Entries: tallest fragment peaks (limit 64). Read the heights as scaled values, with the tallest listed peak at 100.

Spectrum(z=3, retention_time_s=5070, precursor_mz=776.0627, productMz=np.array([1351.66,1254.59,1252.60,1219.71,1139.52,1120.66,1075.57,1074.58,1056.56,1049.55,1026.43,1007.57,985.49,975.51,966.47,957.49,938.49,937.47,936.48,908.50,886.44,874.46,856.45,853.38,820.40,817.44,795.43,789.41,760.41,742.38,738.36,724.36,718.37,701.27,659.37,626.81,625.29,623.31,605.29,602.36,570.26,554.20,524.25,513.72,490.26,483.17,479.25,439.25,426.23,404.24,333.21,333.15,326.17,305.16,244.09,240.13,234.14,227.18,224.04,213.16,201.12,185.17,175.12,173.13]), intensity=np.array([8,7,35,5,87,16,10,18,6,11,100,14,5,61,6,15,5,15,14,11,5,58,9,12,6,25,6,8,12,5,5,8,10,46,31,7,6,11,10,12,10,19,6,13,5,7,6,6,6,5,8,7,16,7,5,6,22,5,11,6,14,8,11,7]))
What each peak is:
ion	m/z
VT-CO internal	173.13
LV-CO internal	185.17
VT internal	201.12
LV internal	213.16
LL internal	227.18
y2+	234.14
PLD internal	326.17
y3+	333.21
PLDL internal	439.25
y11-H2O++	479.25
b9++	513.72
b10++	570.26
y6+	602.36
b11++	626.81
y7+	659.37
b6+	701.27
y8+	760.41
y9+	817.44
y10-H2O+	856.45
y10+	874.46
y11-H2O+	957.49
y11+	975.51
b9+	1026.43
y12-H2O+	1056.56
y12+	1074.58
b10+	1139.52
b11+	1252.60
b12+	1351.66
Match: [Carbamyl]-MNGHAFPLDLLVTGGTGPTAVSK
Certainty: toss-up
Competing matches: none

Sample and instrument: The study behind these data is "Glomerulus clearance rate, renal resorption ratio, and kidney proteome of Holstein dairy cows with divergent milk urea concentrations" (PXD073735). Source organism: Bos taurus. Sample details: strain: German Holstein; material: kidney cortex and medulla; medium: total mixed ration, 15% crude protein. Protease: trypsin. Spectrometer: Q Exactive HF.